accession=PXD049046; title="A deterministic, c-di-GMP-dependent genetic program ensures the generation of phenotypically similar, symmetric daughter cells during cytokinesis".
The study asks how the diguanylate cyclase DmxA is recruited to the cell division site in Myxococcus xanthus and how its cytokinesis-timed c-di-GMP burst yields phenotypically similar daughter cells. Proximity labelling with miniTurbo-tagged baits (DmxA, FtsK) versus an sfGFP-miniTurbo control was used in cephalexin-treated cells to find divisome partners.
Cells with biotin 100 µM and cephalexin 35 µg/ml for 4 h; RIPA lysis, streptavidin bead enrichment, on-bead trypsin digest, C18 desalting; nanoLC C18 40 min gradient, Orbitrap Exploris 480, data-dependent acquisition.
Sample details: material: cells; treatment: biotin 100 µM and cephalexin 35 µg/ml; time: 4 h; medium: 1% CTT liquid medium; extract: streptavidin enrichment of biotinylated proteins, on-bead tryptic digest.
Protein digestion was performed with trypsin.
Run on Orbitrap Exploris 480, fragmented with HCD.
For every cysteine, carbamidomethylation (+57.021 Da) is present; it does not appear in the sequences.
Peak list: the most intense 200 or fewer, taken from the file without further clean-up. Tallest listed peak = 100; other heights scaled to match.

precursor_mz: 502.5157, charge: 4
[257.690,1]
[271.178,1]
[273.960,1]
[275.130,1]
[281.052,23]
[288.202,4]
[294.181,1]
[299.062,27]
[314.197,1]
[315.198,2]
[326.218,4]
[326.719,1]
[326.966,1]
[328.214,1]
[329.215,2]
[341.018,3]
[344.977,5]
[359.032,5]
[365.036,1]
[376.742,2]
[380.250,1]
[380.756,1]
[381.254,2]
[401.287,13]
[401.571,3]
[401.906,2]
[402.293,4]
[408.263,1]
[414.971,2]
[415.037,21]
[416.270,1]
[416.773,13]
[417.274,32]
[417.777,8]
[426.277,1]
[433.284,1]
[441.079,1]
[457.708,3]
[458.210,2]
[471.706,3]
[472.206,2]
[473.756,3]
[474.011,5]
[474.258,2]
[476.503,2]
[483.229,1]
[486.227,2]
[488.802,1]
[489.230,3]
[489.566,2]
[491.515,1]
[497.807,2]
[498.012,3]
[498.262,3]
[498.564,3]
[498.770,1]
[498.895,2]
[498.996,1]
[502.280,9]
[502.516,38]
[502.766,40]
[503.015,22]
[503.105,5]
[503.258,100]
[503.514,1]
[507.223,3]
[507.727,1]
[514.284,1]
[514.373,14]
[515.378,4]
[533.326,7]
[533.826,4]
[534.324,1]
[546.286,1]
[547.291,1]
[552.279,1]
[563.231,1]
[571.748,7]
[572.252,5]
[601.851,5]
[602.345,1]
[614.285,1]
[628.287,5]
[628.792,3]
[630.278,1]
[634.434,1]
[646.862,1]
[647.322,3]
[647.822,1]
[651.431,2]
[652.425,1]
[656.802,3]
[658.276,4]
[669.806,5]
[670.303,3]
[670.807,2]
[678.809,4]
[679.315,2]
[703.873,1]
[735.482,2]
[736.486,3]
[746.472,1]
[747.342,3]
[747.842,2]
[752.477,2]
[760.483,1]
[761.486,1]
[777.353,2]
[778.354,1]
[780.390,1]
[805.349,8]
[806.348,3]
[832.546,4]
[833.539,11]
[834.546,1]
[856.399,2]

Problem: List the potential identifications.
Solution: DADREAFHAELTHLLLR - very high

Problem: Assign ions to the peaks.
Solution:
257.690,y4^2
271.178,y2-NH3
288.202,y2
326.218,y5^2
326.719,y5^2+i
376.742,y6^2
401.287,y3
401.571,y10^3
401.906,y10^3+i
402.293,y3+i
433.284,y7^2
471.706,b8^2
472.206,b8^2+i
473.756,y16^4
474.011,y16^4+i
474.258,y16^4+2i
488.802,y8-H2O^2
497.807,y8^2
498.012,p-H2O^4
498.262,p-NH3^4
498.564,b13^3
498.895,b13^3+i
502.516,p^4
502.766,p^4+i
503.015,p^4+2i
507.223,b9^2
507.727,b9^2+i
514.373,y4
515.378,y4+i
533.326,y9^2
533.826,y9^2+i
534.324,y9^2+2i
563.231,b10-NH3^2
571.748,b10^2
572.252,b10^2+i
601.851,y10^2
628.287,b11^2
628.792,b11^2+i
651.431,y5
658.276,b6
669.806,b12-H2O^2
670.303,b12-H2O^2+i
670.807,b12-H2O^2+2i
678.809,b12^2
679.315,b12^2+i
747.342,b13^2
747.842,b13^2+i
752.477,y6
777.353,a7
778.354,a7+i
805.349,b7
806.348,b7+i